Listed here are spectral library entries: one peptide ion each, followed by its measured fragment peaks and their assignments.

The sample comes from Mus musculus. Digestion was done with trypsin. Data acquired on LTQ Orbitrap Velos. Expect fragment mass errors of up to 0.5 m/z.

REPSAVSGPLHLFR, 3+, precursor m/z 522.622
286.48   31; 320.56   7 b6(2+); 322.13   22 y2; 348.22   7; 355.22   14 b7-18(2+) or a3
364.21   13 b7(2+); 382.81   9; 383.78   15 b8-18(2+); 391.80   75 y6(2+); 392.81   7
420.33   85 y7(2+); 421.22   8; 432.22   9 b9-18(2+); 435.18   45 y3; 436.23   11 y3 13C
441.24   20 b9(2+); 454.57   9; 456.89   22; 463.82   93 y8(2+); 464.76   8
488.53   7; 492.30   8; 504.35   11 y9-18(2+); 505.13   14; 510.90   51
511.72   11; 513.34   46 y9(2+); 541.19   100 b5; 542.19   24 b5 13C; 543.40   7
552.34   18; 566.38   58 b11(2+); 570.82   8; 572.24   72 y4; 573.22   21 y4 13C
612.24   8 a6; 613.47   7; 622.90   36 b12(2+); 640.30   78 b6; 641.28   27 b6 13C
667.25   14; 669.44   8; 677.60   10; 678.30   9; 685.34   16 y5
696.39   31 b13(2+); 705.40   11 y13(2+); 727.24   35 b7; 728.24   10 b7 13C; 734.93   7
753.90   7; 766.33   7 b8-18; 782.34   53 y6; 783.44   29 y6 13C; 784.30   52 b8
785.26   17 b8 13C; 813.26   7; 839.34   30 y7; 840.32   13 y7 13C; 908.31   10
926.34   43 y8; 927.34   19 y8 13C; 994.33   16 b10; 995.34   7 b10 13C
Conf.: 99%

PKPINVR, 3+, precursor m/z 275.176
115.10   9; 129.04   7; 142.05   2; 157.12   3; 175.04   21 y1
176.03   2; 177.47   5; 183.05   3; 186.10   2; 194.60   3
204.66   64; 209.54   3; 215.17   3; 217.21   2; 218.67   7
226.11   4 b2; 231.13   2; 239.16   15; 240.13   3; 247.06   3
249.10   6; 253.21   60; 254.15   6; 255.01   3; 256.10   5
257.10   26 y2-17; 258.11   13; 259.19   4; 260.19   100; 261.38   15
263.31   3; 265.95   10; 266.90   10; 269.21   7; 284.30   2
288.33   2; 294.19   3; 298.42   2; 299.72   20 y5(2+); 302.76   3
311.26   7; 320.97   3; 322.13   3; 326.79   5; 328.15   3
332.86   8; 333.87   3; 339.17   2; 346.75   8; 351.16   3
354.28   4; 355.33   12; 362.33   7; 363.77   62 y6(2+); 364.67   2
371.17   3; 377.77   2; 388.18   36 y3; 389.18   8 y3 13C; 399.15   2
408.24   6; 436.25   3 b4; 437.24   2; 598.33   2 y5
Conf.: 85%